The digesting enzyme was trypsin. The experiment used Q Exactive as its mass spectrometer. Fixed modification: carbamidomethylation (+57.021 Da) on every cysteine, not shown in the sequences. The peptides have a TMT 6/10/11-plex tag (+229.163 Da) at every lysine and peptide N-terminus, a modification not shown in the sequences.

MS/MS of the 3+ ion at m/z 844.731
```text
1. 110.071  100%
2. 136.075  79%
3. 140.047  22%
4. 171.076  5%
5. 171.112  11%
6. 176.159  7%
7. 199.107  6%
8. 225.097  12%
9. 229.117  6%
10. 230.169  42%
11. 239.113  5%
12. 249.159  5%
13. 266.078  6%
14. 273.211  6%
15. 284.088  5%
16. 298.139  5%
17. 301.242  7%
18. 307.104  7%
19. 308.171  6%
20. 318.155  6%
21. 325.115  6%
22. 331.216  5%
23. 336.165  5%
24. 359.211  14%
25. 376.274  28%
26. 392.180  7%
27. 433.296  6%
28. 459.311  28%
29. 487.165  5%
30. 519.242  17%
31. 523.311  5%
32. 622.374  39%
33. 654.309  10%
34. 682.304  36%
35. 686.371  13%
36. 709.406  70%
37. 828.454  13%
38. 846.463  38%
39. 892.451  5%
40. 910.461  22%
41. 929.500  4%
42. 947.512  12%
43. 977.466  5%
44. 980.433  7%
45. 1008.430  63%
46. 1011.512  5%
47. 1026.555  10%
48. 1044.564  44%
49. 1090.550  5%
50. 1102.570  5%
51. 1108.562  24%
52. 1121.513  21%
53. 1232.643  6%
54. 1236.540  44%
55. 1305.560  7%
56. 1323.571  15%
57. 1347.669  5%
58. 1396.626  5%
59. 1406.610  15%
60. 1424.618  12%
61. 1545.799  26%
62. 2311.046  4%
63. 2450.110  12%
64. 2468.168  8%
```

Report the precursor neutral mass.
Mass (neutral) 2531.171 Da, computed as (m/z − 1.00728) × 3.

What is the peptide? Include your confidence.
ECYYYLDSTPTHSYM(+15.99)K
Confidence in the match: 0.99
Also possible: none

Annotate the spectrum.
376.27 y1+; 523.31 y2+; 686.37 y3+; 910.46 y5+; 1011.51 y6+; 1108.56 y7+; 359.21 b1+; 519.24 b2+; 682.30 b3+; 1008.43 b5+; 1121.51 b6+; 1236.54 b7+; 1323.57 b8+; 1424.62 b9+; 459.31 y2-CH4SO+; 622.37 y3-CH4SO+; 709.41 y4-CH4SO+; 846.46 y5-CH4SO+; 892.45 y5-H2O+; 947.51 y6-CH4SO+; 1044.56 y7-CH4SO+; 1090.55 y7-H2O+; 1232.64 y9-CH4SO+; 1347.67 y10-CH4SO+; 1305.56 b8-H2O+; 1406.61 b9-H2O+; 331.22 a1+; 654.31 a3+; 980.43 a5+; 1396.63 a9+; 171.11 TP-CO internal; 199.11 TP internal; 225.10 HS internal; 229.12 LD internal; 239.11 TH internal; 318.16 PTH-H2O internal; 336.17 PTH internal; 392.18 YLD internal; 487.17 CYY internal; 110.07 immonium H; 136.08 immonium Y; 230.17 cleaved tag

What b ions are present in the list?
b1, b2, b3, b5, b6, b7, b8 and b9.

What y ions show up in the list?
y1, y2, y3, y5, y6 and y7.